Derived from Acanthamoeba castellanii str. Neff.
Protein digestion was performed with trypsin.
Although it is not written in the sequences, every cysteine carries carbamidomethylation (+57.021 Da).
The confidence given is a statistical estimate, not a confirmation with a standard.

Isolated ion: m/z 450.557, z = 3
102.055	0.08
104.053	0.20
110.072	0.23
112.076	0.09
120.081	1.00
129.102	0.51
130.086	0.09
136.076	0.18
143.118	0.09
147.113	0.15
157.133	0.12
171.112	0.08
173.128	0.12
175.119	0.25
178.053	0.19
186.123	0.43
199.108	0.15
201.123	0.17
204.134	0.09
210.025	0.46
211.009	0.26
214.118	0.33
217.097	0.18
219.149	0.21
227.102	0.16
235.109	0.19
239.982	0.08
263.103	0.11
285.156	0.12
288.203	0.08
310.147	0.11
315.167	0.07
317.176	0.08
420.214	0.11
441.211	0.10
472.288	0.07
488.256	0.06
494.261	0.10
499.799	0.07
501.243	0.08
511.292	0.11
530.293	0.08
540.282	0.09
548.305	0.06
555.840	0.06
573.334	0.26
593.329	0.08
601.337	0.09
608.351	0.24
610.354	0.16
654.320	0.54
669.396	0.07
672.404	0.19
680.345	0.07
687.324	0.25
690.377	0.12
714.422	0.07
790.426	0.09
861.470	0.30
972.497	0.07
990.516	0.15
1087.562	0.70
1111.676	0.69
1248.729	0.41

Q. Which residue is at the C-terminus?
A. K (lysine).

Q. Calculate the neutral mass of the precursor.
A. 1348.649 Da, the result of (m/z minus 1.00728) times 3.

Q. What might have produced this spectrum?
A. FDPEAELKSEGK
Assignment confidence: firm
Competing matches: none

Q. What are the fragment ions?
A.
  120.081 F immonium
  1087.562 y10
  129.102 y1-H2O
  186.123 y2-H2O
  861.470 y8
  235.109 a2
  147.113 y1
  990.516 y9
  420.214 y4
  263.103 b2
  130.086 y1-NH3
  790.426 y7
  204.134 y2
  530.293 y5-H2O
  102.055 E immonium
  972.497 y9-H2O
  315.167 y3-H2O
  548.305 y5